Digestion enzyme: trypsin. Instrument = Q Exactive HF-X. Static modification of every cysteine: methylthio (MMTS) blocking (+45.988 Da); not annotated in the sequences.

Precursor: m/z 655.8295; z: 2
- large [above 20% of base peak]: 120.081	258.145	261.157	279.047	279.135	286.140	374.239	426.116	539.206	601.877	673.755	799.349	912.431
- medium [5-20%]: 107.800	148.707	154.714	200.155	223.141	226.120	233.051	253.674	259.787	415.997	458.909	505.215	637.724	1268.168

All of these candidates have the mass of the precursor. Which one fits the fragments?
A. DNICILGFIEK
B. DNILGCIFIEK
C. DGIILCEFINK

C, sequence DGIILCEFINK. The counts of b and y ions that match are 0 for A, 0 for B and 5 for C.

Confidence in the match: firm, 99%
Peak identities: 261.157 -> y_2, 374.239 -> y_3, 799.349 -> y_6, 912.431 -> y_7, 286.140 -> b_3, 258.145 -> a_3, 279.047 -> int(CE), 426.116 -> int(CEF), 505.215 -> int(ILCE), 120.081 -> immonium F